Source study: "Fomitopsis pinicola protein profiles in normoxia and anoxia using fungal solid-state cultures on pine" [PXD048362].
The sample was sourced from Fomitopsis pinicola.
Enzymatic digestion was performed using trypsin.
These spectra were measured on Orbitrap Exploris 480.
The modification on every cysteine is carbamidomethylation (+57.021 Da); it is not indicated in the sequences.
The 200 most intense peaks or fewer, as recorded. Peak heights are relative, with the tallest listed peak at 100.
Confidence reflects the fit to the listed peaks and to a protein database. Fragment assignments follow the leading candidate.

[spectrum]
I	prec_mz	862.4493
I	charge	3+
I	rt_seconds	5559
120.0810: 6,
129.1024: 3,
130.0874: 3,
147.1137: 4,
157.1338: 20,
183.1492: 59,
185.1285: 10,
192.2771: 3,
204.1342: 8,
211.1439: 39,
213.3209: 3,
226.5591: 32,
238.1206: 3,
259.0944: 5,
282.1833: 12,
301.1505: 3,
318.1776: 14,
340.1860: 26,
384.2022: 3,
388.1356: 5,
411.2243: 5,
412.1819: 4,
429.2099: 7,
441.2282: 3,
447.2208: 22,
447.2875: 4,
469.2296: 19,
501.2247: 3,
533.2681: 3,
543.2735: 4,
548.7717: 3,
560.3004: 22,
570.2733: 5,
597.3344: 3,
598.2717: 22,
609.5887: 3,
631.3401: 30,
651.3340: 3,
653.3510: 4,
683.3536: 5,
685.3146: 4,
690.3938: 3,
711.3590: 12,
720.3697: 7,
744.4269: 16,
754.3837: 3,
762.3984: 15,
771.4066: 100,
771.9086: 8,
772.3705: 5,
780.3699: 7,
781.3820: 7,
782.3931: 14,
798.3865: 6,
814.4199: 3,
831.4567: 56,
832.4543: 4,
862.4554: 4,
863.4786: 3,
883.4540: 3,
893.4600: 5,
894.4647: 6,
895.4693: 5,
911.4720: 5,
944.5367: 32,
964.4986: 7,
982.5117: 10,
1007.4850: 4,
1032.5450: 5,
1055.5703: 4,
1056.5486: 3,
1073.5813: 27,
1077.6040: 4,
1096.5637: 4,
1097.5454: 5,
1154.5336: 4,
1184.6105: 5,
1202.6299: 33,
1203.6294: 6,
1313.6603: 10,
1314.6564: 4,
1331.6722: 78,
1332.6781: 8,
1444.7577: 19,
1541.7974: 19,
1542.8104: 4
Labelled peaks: 147.1137 is y1 +K, 204.1342 is y2 +G, 533.2681 is y6, 894.4647 is y9 +LFT, 653.3510 is y13++, 384.2022 is b3 +FHV, 911.4720 is b8, 1096.5637 is b10 +NA, 548.7717 is b10++, 1055.5703 is b20++, 129.1024 is y1-H2O, 130.0874 is y1-NH3, 651.3340 is b6-H2O, 893.4600 is b8-H2O, 447.2208 is b8-H2O++, 1007.4850 is b9-H2O, 862.4554 is parent+++, 120.0810 is imm(F), 895.4693 is y9 isotope
Rank 1: FHVVEGLENAPSALNLLFTGGNTGK, 85%
Elemental formula: C116H181N31O36 | Calculated mass: 2584.3286 Da | Matched intensity: 10% | Backbone bonds with an ion: 9 of 24 | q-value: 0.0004 | Measured neutral mass: 2584.326 Da | Order not fixed by the main ion series: F1-V3, V4-E8, N9-A10, P11-S12, A13-L16, L17-T19, G21-T23